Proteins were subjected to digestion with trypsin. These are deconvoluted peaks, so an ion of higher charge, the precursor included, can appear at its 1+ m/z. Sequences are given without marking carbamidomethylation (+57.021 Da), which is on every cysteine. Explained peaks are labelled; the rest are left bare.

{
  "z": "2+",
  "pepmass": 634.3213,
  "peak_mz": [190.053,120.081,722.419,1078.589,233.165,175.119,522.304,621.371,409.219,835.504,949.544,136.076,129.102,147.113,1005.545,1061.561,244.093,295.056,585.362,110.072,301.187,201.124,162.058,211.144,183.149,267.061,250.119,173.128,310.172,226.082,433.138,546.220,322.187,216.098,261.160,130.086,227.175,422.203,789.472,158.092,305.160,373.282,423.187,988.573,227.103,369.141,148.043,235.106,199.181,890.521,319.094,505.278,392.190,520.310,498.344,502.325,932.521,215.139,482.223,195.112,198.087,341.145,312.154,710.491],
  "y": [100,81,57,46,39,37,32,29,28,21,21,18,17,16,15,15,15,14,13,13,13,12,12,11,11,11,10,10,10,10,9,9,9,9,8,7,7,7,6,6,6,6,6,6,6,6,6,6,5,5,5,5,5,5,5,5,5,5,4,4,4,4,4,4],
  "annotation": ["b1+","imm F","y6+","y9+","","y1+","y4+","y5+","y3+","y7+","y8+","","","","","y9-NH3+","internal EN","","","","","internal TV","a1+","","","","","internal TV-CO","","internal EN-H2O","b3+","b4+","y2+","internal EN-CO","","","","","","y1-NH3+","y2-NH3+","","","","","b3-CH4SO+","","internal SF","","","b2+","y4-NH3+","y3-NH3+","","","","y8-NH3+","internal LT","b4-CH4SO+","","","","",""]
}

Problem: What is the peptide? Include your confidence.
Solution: [Acetyl]-M[Oxidation]ENLTVLSFR, probability 99%

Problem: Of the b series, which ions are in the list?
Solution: b1, b2, b3 and b4.

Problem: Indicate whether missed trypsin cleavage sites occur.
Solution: No site was missed.

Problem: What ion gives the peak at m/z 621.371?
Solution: The peak at m/z 621.371 is y5+: the last 5 residues (VLSFR), charge 1+.